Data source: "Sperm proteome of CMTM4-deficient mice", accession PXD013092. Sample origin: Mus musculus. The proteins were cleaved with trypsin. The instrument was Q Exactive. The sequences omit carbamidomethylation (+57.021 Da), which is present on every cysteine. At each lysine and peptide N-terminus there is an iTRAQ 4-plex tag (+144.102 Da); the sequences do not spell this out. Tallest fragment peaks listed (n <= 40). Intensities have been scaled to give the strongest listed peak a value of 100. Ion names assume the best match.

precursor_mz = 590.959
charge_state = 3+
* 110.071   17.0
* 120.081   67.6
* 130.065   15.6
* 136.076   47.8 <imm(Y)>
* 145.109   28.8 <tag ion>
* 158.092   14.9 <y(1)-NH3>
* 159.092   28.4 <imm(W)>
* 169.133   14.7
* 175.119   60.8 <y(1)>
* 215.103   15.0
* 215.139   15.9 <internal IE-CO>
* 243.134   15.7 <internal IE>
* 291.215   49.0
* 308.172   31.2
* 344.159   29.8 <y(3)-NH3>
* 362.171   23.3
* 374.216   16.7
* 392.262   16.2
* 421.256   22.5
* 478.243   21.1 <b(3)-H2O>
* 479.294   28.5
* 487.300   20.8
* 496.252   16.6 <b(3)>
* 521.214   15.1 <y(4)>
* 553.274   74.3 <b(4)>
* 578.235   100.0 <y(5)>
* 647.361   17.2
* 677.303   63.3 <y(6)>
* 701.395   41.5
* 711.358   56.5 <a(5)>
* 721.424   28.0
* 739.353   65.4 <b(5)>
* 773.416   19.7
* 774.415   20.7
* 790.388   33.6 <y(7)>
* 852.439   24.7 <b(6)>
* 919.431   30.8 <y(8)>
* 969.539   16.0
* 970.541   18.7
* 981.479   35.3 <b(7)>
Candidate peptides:
1) TSYGWIEIVGCADR (99%)
Chemical formula: C75[13C]3H119N20[15N]O24S
Calculated monoisotopic mass: 1769.8529 Da
Intensity explained: 61%
Bonds covered: 9 of 13
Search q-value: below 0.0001
Species: Mus musculus
Observed mass: 1769.855 Da
Order taken from the database: T1-Y3, C11-D13